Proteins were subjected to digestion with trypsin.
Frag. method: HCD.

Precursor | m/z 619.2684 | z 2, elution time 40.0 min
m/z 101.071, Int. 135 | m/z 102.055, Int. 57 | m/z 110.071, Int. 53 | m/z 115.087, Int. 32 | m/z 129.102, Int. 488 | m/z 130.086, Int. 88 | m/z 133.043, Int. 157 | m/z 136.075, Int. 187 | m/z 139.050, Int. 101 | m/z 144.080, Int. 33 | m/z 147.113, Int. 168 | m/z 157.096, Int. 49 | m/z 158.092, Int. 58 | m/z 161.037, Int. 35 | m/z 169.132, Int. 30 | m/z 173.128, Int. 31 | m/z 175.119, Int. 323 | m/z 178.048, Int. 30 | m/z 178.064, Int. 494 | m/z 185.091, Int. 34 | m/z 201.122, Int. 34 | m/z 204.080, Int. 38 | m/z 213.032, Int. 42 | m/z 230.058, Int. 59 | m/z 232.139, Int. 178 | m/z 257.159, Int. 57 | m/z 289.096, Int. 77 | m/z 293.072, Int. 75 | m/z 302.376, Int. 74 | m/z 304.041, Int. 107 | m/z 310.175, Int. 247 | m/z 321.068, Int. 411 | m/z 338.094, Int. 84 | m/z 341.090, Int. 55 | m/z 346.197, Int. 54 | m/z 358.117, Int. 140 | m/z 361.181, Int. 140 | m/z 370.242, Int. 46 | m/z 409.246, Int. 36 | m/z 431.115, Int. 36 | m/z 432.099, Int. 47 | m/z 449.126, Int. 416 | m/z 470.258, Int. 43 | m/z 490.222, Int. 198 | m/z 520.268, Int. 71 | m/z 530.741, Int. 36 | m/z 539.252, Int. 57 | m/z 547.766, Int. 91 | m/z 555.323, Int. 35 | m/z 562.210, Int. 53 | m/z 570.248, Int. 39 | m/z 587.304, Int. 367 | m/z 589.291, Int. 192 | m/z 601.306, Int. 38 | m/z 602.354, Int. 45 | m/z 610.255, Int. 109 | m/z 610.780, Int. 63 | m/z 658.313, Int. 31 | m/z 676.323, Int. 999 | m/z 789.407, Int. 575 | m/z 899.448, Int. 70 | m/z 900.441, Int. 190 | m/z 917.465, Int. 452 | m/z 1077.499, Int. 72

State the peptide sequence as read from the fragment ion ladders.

The precursor, m/z 619.2684 with charge state 2+, has neutral mass 1236.522 Da.

The y-ion series, read from the C-terminus, with a start of 19.018 (water plus a proton):
y1 175.119: +156.101 = R
y2 232.139: +57.020 = G
y3 361.181: +129.042 = E
y4 490.222: +129.041 = E
y5 589.291: +99.069 = V
y6 676.323: +87.032 = S
y7 789.407: +113.084 = L/I
y8 917.465: +128.058 = Q
y9 1077.499: +160.034 = C(+57.02)
Delta (MH+ - last y): 160.03 = C(+57.02)

b series read N-terminus first; origin at a proton (1.007):
b2 321.068: +320.061 = tentatively C(+57.02) + C(+57.02)
b3 449.126: +128.058 = Q
b4 562.210: +113.084 = L/I

The peptide matched here is C(cam)C(cam)QISVEEGR; its mass is calculated as 1236.523 Da. The steps do not tell L from I, so the letters chosen there are not shown by the ladders.

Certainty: high
Marked peaks:
immonium Q 101.071
immonium E 102.055
a1 133.043
y1-NH3 158.092
int(IS-CO) 173.128
y1 175.119
int(IS) 201.122
y2 232.139
int(C(cam)Q) 289.096
a2 293.072
b2 321.068
y3 361.181
b3-H2O 431.115
b3-NH3 432.099
b3 449.126
y4 490.222
y9-NH3++ 530.741
y9++ 539.252
b4 562.210
y5 589.291
parent-H2O++ 610.255
y6-H2O 658.313
y6 676.323
y7 789.407
y8-H2O 899.448
y8-NH3 900.441
y8 917.465
y9 1077.499